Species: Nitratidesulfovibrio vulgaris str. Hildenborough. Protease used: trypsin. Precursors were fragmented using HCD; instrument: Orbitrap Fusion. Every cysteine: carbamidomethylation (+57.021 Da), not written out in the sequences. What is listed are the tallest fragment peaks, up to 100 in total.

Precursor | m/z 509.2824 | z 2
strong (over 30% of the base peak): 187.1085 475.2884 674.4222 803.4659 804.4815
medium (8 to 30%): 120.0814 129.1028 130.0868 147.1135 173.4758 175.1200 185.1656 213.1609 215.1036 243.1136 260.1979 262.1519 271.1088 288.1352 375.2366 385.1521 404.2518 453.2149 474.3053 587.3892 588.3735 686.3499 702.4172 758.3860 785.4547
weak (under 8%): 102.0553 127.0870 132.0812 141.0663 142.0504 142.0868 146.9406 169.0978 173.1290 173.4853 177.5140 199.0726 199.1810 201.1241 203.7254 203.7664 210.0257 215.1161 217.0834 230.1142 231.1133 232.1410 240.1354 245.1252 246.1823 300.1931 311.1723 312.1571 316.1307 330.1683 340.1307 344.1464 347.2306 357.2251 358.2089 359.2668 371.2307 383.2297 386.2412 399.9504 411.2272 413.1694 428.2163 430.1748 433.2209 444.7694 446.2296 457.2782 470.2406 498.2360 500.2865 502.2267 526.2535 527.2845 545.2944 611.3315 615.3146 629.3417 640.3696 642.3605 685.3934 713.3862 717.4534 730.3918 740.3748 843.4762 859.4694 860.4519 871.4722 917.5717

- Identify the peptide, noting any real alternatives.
  DVESLVLSR
ID confidence: very high, 99%
Lower-ranked matches: none in contention

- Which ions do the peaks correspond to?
  y1 (175.1200); y2 (262.1519); y3 (375.2366); y4 (474.3053); y5 (587.3892); y6 (674.4222); y7 (803.4659); b2 (215.1036); b3 (344.1464); y2-NH3 (245.1252); y3-H2O (357.2251); y3-NH3 (358.2089); y4-NH3 (457.2782); y7-H2O (785.4547); b4-H2O (413.1694); b5-H2O (526.2535); a2 (187.1085); internal SL-CO (173.1290); internal LV-CO (185.1656); internal ES-H2O (199.0726); internal SL (201.1241); internal LV (213.1609); internal ES (217.0834); internal SLV (300.1931); internal ESL-H2O (312.1571); internal ESL (330.1683); immonium E (102.0553)

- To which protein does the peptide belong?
  Formyltetrahydrofolate deformylase (purU, Q72BU4), residues 255 to 263.

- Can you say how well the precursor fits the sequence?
  The error is 0.0 ppm relative to the theoretical m/z of 509.2824.